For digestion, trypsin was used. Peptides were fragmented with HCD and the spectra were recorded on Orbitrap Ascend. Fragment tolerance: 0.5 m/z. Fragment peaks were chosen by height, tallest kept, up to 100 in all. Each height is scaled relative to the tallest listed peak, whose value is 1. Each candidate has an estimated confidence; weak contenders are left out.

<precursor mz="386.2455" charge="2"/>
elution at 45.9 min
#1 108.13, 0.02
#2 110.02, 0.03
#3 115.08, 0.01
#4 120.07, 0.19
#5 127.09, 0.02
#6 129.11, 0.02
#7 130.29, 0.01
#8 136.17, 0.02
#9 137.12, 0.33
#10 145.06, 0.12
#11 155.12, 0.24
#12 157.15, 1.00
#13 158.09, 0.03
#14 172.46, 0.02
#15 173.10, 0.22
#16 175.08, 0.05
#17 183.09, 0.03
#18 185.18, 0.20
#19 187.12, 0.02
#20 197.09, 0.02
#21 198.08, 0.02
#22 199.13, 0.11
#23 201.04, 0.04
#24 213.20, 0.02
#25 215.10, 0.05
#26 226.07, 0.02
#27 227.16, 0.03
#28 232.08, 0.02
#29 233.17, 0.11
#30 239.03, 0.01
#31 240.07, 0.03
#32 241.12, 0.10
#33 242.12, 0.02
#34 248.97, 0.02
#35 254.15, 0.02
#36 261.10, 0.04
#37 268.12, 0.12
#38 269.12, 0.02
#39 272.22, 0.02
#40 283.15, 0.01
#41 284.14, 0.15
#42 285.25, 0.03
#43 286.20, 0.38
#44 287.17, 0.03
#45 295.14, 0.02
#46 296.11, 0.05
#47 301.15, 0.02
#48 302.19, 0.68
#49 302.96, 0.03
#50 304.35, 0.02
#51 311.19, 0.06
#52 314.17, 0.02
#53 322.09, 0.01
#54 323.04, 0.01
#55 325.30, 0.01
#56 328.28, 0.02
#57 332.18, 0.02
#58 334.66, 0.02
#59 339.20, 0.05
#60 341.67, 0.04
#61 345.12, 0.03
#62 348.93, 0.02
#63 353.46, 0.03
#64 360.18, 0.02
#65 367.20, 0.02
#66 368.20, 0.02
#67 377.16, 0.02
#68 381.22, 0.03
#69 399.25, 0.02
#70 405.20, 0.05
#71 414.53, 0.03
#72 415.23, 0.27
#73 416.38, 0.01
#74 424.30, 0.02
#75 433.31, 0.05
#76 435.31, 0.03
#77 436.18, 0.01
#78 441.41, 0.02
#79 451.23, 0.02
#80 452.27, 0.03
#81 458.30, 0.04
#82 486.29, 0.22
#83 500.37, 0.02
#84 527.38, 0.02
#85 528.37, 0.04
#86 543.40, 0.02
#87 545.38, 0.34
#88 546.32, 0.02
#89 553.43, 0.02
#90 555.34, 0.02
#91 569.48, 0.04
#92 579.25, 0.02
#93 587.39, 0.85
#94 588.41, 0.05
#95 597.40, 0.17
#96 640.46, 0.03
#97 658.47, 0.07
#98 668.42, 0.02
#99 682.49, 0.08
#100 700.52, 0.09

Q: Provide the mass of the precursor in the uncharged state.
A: It is 770.476 Da, since (m/z − 1.00728) × 2 gives that value.

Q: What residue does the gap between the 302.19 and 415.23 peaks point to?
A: The spacing of 113.04 matches leucine or isoleucine (L/I), whose residue mass is 113.08.

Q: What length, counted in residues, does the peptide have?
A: Residue count: 7.

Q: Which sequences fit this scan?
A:
  ALTALFK(+8.01) (prob. 0.99)

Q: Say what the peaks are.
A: 120.07: imm F; 137.12: y1-H2O; 155.12: y1; 157.15: a2; 185.18: b2; 268.12: b3-H2O; 284.14: y2-H2O; 286.20: b3; 302.19: y2; 339.20: b4-H2O; 415.23: y3; 416.38: y3 13C; 452.27: b5-H2O; 486.29: y4; 587.39: y5; 588.41: y5 13C; 682.49: y6-H2O; 700.52: y6

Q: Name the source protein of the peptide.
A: Ataxin-10 (ATXN10, Q9UBB4), residues 28 to 34.

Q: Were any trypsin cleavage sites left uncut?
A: No, none.